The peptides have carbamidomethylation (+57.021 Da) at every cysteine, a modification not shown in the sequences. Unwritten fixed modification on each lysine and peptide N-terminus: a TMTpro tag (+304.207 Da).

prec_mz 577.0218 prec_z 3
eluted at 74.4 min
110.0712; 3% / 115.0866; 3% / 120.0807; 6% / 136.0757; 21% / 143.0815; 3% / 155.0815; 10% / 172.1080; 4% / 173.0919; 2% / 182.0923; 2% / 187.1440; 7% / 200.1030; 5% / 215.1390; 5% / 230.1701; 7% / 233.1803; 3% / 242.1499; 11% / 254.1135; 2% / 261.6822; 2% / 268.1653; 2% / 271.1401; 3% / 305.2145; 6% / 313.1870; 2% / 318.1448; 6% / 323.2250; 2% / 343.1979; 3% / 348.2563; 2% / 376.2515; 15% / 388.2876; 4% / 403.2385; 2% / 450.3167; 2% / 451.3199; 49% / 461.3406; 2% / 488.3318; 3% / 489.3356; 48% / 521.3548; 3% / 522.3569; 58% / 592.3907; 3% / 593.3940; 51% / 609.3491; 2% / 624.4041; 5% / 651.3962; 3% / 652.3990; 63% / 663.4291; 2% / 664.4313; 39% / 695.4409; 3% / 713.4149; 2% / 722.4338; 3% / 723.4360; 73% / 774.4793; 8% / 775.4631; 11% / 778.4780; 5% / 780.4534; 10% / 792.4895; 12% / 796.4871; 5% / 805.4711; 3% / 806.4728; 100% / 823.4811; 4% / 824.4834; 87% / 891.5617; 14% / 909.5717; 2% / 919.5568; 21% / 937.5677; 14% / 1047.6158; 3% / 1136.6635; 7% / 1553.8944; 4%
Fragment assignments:
451.3199 → y1
522.3569 → y2
261.6822 → y2++
593.3940 → y3
664.4313 → y4
792.4895 → y5
376.2515 → b1
489.3356 → b2
652.3990 → b3
723.4360 → b4
824.4834 → b5
937.5677 → b6
1136.6635 → b8
775.4631 → y5-NH3
806.4728 → b5-H2O
919.5568 → b6-H2O
1047.6158 → b7-H2O
348.2563 → a1
461.3406 → a2
624.4041 → a3
695.4409 → a4
796.4871 → a5
909.5717 → a6
115.0866 → int(AA-CO)
143.0815 → int(AA)
155.0815 → int(AT-H2O)
172.1080 → int(QA-CO)
173.0919 → int(AT)
187.1440 → int(TL-CO)
200.1030 → int(QA)
215.1390 → int(TL)
242.1499 → int(LQ)
271.1401 → int(QAA)
313.1870 → int(LQA)
343.1979 → int(TLQ)
136.0757 → imm(Y)
305.2145 → intact tag
Assignment: ALYATLQAAAK
Probability: 99%
Next best: n/a
Modified residues: only the fixed ones | Chemical formula: C67[13C]14H135N15[15N]4O21 | Monoisotopic mass: 1728.0431 Da | Intensity explained: 87% | From protein: PNMA family member 8B (Pnma8b, D3ZQN3) | Protein positions: 217-227 | Species: Rattus norvegicus | Stretches of unproven order: none

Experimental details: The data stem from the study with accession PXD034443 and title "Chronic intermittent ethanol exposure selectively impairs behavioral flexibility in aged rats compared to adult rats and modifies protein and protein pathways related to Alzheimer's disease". Sample origin: Rattus norvegicus. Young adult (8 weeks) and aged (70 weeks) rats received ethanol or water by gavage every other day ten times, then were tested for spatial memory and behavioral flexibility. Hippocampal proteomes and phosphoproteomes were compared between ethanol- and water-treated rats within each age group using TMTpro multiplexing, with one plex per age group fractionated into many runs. Sample conditions: material: hippocampus; time: young adult (8 weeks old at start); tmt mix: ethanol gavage and water gavage rats; fraction: 21. Protein digestion was performed with trypsin. The peptides were measured on Q Exactive HF.